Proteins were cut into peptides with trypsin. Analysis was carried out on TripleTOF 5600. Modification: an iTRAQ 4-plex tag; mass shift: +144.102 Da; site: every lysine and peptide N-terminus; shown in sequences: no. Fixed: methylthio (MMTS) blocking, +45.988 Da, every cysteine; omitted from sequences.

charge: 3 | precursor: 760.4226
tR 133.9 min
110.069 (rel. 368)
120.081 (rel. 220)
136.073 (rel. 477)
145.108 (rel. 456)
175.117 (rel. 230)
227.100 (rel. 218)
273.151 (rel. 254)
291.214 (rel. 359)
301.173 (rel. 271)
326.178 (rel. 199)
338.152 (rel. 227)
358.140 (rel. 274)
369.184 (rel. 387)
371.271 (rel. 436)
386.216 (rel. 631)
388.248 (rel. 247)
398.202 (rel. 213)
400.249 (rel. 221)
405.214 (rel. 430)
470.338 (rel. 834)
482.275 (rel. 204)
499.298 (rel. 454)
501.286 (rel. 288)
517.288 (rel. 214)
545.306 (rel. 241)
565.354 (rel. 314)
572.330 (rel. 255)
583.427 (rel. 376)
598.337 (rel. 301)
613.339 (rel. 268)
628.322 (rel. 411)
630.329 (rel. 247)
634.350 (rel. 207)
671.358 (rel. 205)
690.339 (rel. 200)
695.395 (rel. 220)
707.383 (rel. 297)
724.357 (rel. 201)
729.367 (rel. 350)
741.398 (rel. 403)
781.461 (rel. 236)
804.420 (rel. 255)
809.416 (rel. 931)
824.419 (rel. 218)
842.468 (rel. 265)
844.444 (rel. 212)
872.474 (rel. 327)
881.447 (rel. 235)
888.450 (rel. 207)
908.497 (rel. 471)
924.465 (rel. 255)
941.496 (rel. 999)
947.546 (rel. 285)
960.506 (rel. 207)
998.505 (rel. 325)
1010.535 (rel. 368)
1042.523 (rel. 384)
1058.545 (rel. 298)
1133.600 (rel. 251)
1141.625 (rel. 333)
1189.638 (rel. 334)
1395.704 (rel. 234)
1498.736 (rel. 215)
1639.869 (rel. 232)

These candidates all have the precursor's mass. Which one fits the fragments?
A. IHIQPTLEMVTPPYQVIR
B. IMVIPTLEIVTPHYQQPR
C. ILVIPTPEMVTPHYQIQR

C
Number of matched b and y ions: 1 for A, 1 for B and 10 for C.

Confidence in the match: 0.99
Annotation:
immonium H	110.069
immonium Y	136.073
cleaved tag	145.108
y1	175.117
int(PEM)	358.140
b2	371.271
int(YQI)	405.214
b3	470.338
b4	583.427
y10-NH3++	628.322
y5	707.383
y6	844.444
y7-NH3	924.465
y7	941.496
y8	1042.523
y9	1141.625
y12	1498.736